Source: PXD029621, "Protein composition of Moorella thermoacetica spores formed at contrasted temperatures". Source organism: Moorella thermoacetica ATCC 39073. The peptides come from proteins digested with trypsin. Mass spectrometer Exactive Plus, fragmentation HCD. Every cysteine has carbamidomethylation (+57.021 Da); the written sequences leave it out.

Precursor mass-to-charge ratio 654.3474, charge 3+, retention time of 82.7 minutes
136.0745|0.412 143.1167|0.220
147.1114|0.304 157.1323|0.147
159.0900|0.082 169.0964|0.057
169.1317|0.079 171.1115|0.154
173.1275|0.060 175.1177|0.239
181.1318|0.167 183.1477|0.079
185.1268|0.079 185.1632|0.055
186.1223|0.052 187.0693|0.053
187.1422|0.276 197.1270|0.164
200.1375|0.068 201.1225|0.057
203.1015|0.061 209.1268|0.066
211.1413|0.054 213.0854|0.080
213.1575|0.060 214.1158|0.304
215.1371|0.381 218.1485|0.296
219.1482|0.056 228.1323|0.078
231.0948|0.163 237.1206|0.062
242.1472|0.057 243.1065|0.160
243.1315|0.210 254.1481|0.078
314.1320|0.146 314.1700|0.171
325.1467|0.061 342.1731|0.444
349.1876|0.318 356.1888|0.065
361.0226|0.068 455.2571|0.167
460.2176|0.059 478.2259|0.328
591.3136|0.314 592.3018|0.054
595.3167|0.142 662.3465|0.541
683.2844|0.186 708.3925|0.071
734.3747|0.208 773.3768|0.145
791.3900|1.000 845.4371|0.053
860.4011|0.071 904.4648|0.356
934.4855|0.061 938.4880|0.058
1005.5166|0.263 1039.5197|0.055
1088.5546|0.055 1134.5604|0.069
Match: VNQIGTLTETLEAIEMAK (confidence 0.99)
Mods: none; Theoretical neutral mass: 1960.0187 Da; Precursor error: +0.9 ppm; Bonds covered: 13 of 17; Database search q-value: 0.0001; Residues the ladder does not order: V1-N2, G5-T8
Explained peaks: 791.3900 (y7) | 662.3465 (y6) | 342.1731 (b3) | 215.1371 (int(TL)) | 904.4648 (y8) | 478.2259 (y4) | 349.1876 (y3) | 591.3136 (y5) | 147.1114 (y1) | 214.1158 (b2) | 218.1485 (y2) | 187.1422 (int(TL-CO)) | 1005.5166 (y9) | 143.1167 (int(IG-CO)) | 243.1315 (int(LE)) | 314.1700 (int(LEA)) | 455.2571 (b4) | 197.1270 (int(TL-H2O)) | 231.0948 (int(TE)) | 243.1065 (int(NQ)) | 171.1115 (int(IG)) | 157.1323 (int(AI-CO)) | 773.3768 (y7-H2O) | 595.3167 (b6-H2O) | 213.0854 (int(TE-H2O)) | 185.1268 (int(AI)) | 708.3925 (b7-H2O) | 1134.5604 (y10) | 200.1375 (y2-H2O) | 356.1888 (int(NQI)) | 203.1015 (int(TE-CO)) | 325.1467 (b3-NH3) | 460.2176 (y4-H2O) | 938.4880 (b9-H2O) | 242.1472 (int(QI)) | 201.1225 (y2-NH3) | 1039.5197 (b10-H2O) | 186.1223 (a2)